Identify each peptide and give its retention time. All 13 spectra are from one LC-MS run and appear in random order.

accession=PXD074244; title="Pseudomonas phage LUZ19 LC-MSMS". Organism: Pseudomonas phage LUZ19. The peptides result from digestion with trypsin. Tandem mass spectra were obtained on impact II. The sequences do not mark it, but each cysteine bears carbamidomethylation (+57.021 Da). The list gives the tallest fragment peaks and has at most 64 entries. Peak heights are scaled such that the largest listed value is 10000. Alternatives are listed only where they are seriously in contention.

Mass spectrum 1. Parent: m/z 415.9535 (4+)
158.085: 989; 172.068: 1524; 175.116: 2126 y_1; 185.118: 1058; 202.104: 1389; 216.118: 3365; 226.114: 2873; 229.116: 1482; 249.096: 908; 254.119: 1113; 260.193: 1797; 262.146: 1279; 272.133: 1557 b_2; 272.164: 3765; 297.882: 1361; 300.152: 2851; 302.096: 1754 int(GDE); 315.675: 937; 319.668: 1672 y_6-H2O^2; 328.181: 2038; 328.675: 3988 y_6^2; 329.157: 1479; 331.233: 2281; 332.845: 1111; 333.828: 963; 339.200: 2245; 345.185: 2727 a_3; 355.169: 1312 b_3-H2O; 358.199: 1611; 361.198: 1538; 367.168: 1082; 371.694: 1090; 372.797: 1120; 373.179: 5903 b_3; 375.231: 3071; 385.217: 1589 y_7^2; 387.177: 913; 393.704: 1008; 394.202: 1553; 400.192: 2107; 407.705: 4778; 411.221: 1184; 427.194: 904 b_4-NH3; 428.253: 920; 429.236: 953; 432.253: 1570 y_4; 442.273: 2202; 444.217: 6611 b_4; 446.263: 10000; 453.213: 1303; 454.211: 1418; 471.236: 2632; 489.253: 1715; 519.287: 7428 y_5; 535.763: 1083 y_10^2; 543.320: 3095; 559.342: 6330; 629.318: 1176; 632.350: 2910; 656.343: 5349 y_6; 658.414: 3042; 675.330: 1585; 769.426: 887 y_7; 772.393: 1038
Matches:
1. RDTAFGDELHSLSGR | 0.99
Eluted at 49.0 min

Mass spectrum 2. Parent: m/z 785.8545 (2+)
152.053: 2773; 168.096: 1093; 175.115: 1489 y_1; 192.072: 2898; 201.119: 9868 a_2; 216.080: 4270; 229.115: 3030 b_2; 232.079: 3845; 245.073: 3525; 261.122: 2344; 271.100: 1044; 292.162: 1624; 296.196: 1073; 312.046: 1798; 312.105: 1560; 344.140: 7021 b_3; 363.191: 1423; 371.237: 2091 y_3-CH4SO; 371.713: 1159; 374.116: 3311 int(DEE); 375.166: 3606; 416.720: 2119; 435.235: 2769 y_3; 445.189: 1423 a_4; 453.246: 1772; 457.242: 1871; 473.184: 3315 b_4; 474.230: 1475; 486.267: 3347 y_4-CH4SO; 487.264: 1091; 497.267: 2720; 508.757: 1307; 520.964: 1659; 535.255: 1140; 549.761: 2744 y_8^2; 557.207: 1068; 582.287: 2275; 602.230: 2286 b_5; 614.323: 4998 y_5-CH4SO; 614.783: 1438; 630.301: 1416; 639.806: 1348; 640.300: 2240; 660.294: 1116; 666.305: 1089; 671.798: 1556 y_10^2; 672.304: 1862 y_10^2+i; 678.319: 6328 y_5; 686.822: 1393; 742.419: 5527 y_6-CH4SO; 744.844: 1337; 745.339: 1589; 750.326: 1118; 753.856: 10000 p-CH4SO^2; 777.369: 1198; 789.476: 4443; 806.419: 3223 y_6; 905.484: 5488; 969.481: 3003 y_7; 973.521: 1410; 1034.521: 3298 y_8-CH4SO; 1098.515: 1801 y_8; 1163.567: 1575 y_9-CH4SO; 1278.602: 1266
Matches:
1. DLDEEYKQDLM(ox)R | 0.99
Eluted at 44.3 min

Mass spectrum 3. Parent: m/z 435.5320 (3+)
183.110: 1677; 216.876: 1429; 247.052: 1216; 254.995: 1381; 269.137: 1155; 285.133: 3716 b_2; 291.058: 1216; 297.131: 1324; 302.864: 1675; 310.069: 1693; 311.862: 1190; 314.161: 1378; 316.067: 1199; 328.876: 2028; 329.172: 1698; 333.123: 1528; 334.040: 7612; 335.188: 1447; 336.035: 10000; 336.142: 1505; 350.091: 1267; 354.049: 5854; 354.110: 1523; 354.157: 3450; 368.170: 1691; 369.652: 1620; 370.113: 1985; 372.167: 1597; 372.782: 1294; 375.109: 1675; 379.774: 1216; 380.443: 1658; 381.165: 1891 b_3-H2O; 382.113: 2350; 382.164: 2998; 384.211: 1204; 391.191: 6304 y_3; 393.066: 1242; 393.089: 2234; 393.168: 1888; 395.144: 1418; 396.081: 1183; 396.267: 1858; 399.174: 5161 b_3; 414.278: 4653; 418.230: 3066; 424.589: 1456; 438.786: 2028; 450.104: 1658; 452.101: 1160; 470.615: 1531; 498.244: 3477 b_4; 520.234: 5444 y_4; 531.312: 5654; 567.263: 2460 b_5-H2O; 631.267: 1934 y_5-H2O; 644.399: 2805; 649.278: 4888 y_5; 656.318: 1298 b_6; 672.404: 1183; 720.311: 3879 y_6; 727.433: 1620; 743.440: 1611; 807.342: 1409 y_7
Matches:
1. HFNVSAEESER | 0.99
Eluted at 82.7 min

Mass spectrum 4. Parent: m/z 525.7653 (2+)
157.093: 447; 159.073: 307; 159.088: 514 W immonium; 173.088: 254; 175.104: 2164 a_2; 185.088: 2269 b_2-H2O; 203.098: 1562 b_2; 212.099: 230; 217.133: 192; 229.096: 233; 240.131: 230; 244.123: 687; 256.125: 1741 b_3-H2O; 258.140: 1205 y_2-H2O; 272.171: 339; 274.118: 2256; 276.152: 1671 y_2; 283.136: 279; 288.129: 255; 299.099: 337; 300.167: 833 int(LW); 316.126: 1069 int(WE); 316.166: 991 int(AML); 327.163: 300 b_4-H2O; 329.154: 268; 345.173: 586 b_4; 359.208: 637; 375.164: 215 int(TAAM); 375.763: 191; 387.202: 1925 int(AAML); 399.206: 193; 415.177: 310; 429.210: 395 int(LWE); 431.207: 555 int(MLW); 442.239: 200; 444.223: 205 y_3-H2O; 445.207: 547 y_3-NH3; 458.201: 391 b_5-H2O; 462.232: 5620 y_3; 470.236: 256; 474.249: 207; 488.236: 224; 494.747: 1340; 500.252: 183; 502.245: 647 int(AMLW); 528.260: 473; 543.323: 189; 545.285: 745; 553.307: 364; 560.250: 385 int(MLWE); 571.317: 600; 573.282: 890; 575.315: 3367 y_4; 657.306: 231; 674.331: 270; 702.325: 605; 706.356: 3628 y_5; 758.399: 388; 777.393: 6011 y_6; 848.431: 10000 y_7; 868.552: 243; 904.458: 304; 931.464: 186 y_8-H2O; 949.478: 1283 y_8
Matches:
1. TTAAMLWEK | 0.99
Eluted at 48.6 min

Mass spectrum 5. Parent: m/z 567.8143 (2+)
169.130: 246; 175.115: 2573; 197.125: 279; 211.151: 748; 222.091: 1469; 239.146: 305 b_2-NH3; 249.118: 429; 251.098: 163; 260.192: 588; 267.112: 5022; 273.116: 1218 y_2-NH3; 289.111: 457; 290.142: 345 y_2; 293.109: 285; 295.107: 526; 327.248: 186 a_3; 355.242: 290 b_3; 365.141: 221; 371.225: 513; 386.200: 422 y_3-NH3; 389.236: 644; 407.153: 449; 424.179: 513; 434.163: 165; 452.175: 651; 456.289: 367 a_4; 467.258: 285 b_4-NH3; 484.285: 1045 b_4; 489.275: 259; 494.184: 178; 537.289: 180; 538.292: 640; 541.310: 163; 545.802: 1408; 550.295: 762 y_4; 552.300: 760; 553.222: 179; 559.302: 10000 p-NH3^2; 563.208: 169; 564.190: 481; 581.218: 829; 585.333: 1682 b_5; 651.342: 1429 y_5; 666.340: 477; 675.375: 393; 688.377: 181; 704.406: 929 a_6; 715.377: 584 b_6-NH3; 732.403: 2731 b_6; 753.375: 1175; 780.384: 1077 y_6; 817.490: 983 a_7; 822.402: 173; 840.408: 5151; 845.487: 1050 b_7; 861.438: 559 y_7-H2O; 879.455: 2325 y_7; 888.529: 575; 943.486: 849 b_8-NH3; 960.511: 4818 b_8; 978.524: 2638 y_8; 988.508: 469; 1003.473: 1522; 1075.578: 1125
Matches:
1. RVVETFIDR | 0.99
Likely also present: MYSSNYELK (2+), giving b_2 295.107, y_3 389.236, y_4 552.300, y_5 666.340, y_6 753.375, y_7 840.408, y_8 1003.473
Eluted at 39.8 min

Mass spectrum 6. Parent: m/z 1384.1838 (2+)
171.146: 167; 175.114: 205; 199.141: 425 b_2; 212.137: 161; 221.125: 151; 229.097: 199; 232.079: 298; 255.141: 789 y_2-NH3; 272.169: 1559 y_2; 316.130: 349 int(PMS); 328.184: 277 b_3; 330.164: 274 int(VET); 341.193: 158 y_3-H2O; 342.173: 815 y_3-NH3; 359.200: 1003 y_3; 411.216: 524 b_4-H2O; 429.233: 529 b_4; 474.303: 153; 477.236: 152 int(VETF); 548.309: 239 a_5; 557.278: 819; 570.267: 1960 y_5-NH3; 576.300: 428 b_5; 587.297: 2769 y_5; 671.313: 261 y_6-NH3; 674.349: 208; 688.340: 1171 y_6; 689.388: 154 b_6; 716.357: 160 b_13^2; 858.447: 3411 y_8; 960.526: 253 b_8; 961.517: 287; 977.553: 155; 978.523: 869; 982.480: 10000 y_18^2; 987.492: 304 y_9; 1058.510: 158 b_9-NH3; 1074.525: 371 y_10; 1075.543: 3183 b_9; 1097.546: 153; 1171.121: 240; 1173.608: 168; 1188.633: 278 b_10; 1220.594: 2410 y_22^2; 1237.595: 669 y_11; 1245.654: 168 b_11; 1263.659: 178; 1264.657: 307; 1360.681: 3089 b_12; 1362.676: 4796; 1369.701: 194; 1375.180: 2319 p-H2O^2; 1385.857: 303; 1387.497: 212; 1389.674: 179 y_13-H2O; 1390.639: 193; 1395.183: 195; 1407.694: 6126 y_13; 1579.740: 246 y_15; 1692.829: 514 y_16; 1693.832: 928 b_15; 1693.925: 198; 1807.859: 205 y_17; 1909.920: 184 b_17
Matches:
1. VVETFIDRDLGDAVYSEGLTPMSPR | 0.99
Eluted at 67.4 min

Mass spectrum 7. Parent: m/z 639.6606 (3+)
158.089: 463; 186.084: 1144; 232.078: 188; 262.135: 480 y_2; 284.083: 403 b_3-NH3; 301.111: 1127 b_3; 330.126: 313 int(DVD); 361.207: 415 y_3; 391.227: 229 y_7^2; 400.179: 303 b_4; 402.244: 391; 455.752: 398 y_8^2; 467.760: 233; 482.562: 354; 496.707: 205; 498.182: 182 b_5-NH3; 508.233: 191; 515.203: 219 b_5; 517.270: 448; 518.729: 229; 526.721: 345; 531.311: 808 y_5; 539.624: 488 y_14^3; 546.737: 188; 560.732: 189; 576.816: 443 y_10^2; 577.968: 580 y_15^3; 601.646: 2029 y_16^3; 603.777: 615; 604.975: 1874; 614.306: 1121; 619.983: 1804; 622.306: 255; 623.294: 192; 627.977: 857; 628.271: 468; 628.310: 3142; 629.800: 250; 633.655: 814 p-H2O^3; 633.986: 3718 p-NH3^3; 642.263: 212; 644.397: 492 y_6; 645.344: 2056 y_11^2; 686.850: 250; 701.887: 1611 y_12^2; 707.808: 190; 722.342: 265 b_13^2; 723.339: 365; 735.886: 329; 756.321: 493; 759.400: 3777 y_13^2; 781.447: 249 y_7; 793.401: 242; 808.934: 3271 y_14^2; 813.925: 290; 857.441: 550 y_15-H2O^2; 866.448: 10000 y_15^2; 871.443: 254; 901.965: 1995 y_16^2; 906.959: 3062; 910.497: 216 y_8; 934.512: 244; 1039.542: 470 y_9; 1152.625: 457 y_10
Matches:
1. NADVDIHLEEHLGIVDK | 0.99
Eluted at 82.7 min

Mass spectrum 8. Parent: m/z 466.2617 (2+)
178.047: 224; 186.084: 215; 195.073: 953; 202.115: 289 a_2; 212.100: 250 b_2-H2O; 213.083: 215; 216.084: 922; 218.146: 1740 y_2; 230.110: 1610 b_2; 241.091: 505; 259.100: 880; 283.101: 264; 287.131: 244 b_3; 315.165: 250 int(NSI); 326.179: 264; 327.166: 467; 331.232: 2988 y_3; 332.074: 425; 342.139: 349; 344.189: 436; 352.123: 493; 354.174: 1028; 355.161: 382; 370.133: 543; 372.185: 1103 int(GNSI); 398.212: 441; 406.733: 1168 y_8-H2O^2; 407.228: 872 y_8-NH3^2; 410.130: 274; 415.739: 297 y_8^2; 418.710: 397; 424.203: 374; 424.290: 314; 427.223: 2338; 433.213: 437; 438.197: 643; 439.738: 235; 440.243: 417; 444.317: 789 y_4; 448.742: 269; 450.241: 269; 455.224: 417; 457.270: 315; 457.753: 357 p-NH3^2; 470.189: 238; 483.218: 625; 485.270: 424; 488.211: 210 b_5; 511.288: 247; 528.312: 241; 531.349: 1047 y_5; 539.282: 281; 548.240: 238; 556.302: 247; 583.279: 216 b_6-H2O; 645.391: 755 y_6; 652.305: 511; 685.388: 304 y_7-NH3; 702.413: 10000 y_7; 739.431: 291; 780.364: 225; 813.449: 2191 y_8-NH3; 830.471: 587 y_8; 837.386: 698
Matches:
1. TQGNSILAK | 0.99
Eluted at 29.9 min

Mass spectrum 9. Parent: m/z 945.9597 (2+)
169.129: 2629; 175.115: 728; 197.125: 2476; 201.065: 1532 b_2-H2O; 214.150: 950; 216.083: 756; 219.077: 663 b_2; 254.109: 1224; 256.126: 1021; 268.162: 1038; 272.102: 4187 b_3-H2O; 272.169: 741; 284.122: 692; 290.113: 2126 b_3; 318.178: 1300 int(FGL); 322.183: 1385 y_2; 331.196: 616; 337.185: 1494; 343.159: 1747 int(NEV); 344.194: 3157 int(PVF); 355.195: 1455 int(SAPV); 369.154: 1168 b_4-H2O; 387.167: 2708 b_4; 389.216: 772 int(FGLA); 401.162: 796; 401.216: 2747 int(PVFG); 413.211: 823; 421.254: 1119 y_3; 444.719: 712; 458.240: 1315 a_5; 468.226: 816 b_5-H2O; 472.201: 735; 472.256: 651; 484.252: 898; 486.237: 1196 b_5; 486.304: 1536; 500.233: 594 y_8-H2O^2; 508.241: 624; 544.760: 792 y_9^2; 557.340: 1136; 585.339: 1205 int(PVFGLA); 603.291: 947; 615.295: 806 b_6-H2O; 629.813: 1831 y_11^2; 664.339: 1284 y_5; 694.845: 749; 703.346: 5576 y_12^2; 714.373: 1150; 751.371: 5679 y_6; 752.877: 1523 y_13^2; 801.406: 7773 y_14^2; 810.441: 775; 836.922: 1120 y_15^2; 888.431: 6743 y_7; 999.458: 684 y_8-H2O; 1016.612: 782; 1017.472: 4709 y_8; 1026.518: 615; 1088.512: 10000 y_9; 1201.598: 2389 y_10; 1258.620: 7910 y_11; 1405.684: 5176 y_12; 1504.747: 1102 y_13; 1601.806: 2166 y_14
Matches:
1. MSAPVFGLAEHSNEVFR | 0.99
Eluted at 58.7 min

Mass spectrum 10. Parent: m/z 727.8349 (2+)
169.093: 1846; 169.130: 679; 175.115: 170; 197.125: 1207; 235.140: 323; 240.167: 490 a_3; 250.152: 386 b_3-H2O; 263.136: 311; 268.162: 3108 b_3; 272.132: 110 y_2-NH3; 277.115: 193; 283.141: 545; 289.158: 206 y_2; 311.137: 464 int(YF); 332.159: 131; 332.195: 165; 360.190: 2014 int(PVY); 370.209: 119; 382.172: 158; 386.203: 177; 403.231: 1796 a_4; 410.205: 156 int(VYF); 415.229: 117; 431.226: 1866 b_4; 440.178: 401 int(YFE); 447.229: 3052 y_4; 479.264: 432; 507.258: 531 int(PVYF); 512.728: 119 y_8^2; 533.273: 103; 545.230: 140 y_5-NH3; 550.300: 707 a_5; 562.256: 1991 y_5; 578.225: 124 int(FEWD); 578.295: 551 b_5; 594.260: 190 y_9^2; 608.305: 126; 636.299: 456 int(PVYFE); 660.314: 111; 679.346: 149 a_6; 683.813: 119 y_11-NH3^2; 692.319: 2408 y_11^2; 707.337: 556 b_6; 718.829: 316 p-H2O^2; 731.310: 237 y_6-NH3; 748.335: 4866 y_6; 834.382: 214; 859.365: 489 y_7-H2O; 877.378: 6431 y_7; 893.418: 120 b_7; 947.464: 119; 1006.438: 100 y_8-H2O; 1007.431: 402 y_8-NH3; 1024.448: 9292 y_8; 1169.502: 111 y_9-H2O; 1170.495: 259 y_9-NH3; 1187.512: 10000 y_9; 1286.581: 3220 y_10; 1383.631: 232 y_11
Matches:
1. APVYFEWDSANR | 0.99
Eluted at 58.4 min

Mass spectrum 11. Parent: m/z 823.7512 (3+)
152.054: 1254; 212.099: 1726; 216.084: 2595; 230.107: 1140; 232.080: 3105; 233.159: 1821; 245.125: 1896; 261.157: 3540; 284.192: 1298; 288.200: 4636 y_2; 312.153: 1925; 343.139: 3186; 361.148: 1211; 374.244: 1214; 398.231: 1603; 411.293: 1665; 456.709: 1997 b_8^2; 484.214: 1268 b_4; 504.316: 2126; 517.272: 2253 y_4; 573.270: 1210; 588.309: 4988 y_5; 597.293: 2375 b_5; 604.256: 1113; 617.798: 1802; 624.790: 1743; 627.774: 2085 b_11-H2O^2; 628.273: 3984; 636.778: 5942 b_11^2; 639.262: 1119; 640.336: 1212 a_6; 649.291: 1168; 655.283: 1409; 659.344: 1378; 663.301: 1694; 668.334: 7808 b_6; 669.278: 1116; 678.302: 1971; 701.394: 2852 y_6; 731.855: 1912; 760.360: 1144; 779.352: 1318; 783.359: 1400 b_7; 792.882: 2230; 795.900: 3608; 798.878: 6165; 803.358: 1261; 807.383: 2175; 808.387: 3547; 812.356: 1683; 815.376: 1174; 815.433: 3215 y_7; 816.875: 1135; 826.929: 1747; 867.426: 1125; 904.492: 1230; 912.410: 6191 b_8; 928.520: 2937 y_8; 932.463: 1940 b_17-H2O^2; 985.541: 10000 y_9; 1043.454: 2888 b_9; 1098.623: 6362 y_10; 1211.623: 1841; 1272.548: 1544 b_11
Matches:
1. RDPDLADEMQTVLGLNLANDIR | 0.99
Eluted at 71.2 min

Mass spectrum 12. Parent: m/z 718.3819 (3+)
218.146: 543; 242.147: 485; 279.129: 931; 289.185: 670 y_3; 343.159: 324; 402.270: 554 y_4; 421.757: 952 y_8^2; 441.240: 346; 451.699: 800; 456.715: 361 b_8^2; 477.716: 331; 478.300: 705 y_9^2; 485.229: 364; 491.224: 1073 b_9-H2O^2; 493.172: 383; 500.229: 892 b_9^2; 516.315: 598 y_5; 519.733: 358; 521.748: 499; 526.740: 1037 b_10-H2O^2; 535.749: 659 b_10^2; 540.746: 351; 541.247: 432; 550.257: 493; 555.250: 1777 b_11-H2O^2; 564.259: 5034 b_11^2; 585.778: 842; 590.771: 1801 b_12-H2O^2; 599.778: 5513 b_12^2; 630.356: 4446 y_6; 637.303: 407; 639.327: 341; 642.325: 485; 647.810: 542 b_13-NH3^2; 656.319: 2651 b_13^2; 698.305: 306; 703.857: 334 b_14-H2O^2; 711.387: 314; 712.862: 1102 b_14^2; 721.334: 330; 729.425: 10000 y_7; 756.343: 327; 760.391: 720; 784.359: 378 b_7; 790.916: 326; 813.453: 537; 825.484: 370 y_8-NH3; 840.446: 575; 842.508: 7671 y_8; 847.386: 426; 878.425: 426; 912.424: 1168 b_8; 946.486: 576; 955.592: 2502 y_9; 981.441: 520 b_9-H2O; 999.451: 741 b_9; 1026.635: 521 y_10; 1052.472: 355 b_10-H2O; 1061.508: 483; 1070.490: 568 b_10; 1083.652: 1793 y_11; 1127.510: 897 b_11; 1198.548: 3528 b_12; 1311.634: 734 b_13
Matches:
1. GVVEHDFQSAGALLVNNLAAK | 0.99
Eluted at 65.8 min

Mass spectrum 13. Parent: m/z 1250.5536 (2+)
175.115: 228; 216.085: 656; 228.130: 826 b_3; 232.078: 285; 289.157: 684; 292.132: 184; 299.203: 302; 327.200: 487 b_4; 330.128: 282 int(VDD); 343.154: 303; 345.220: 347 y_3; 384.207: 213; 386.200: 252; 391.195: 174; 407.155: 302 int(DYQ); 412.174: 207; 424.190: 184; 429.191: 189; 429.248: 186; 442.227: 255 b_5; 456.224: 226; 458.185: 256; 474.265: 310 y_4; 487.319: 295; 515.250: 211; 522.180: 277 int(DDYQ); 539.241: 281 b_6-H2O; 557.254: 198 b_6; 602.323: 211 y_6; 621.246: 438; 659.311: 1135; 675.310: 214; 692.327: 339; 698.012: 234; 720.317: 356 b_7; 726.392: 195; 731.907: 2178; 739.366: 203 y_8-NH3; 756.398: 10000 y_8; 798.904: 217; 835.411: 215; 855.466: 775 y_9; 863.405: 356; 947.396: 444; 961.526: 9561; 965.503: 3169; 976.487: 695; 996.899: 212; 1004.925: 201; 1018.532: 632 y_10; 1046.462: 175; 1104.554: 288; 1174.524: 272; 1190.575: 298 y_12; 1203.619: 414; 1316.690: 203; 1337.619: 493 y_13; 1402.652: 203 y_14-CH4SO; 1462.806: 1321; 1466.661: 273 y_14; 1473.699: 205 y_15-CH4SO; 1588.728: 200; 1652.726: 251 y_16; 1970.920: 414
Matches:
1. GAVVDDYQDAEM(ox)GDYVPGGAEAVR | 0.99
Eluted at 54.3 min